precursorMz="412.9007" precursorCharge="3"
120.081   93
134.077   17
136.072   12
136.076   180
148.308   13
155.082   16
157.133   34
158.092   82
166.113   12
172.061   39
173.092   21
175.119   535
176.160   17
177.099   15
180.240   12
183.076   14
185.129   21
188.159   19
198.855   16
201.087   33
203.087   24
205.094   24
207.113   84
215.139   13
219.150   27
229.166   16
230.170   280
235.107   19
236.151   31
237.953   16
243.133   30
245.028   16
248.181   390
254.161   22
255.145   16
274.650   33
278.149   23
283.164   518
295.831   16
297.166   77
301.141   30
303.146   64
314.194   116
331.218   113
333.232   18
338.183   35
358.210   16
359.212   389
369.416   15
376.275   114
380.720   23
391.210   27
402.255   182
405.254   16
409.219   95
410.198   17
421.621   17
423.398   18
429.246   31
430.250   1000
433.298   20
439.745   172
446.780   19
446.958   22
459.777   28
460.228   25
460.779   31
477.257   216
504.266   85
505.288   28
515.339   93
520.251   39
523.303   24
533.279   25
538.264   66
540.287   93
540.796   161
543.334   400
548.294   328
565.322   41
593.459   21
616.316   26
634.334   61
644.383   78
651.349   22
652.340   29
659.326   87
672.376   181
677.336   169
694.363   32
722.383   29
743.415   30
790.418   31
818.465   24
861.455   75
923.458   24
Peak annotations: 175.12 (y1+); 331.22 (y2+); 166.11 (y2++); 565.32 (y4+); 283.16 (y4++); 694.36 (y5+); 439.75 (y7++); 359.21 (b1+); 430.25 (b2+); 543.33 (b3+); 672.38 (b4+); 743.42 (b5+); 158.09 (y1-NH3+); 314.19 (y2-NH3+); 477.26 (y3-NH3+); 548.29 (y4-NH3+); 274.65 (y4-NH3++); 677.34 (y5-NH3+); 790.42 (y6-NH3+); 861.46 (y7-NH3+); 402.26 (a2+); 515.34 (a3+); 644.38 (a4+); 157.13 (internal AL-CO); 173.09 (internal EA-CO); 183.08 (internal EA-H2O); 185.13 (internal AL); 201.09 (internal EA); 207.11 (internal AY-CO); 215.14 (internal LE-CO); 235.11 (internal AY); 243.13 (internal LE); 391.21 (internal AYR); 520.25 (internal EAYR); 136.08 (Y immonium); 230.17 (whole tag)
Proposed sequence: [+229.1629]-EALEAYRR
Reliability: firm
Next best: none
PTMs: a TMT 6/10/11-plex tag on the N-terminus
Theoretical neutral mass: 1235.6825 Da
Intensity explained: 70%
Backbone bonds with an ion: 7 of 7
From protein: DNA polymerase epsilon subunit 3 (POLE3, Q9NRF9)
Species: Homo sapiens
Neutral mass: 1235.680 Da

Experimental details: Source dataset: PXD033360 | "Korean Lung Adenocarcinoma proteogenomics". Source species: Homo sapiens. Conditions of this sample: material: lung tissue; clinical group: never-smoker lung adenocarcinoma without EGFR or ALK alteration; extract: tryptic peptides, high-pH reversed-phase fraction, global proteome; fraction: 6. Proteins were digested with trypsin. Fragment spectra were generated by HCD and measured on Q Exactive.